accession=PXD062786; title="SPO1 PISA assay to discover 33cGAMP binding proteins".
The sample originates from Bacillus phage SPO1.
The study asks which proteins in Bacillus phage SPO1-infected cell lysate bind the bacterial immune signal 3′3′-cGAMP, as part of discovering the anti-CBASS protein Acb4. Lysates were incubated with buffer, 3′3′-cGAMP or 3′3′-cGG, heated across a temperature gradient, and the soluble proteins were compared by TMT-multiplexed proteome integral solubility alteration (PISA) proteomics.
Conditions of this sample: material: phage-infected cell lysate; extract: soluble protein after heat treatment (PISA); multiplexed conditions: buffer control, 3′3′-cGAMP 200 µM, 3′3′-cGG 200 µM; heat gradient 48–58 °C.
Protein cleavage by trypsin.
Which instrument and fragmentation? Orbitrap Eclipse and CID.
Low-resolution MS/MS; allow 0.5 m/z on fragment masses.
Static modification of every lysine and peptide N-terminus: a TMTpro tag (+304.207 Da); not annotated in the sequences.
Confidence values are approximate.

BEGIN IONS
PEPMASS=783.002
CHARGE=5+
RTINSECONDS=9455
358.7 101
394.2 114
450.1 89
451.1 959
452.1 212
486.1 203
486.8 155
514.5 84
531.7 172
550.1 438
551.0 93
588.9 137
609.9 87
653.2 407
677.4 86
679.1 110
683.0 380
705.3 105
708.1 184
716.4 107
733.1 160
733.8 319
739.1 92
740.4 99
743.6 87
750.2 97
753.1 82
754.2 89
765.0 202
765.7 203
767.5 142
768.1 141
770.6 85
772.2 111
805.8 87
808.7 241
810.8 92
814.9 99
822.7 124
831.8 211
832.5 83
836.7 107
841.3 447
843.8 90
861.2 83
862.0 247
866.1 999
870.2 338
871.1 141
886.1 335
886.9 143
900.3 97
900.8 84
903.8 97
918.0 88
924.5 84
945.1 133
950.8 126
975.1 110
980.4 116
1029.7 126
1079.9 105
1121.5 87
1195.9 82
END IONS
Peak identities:
550.1 y2 +VK
768.1 y11^2+
716.4 b5
451.1 y1 or b7^2+
551.0 y2 M+1
Hits:
1) GALIGALAGNNEYINAEGTNEQTQDPSAQEVK (probable, 90%)
Modified residues: only the fixed ones; Intensity explained: 15%; Observed mass: 3909.974 Da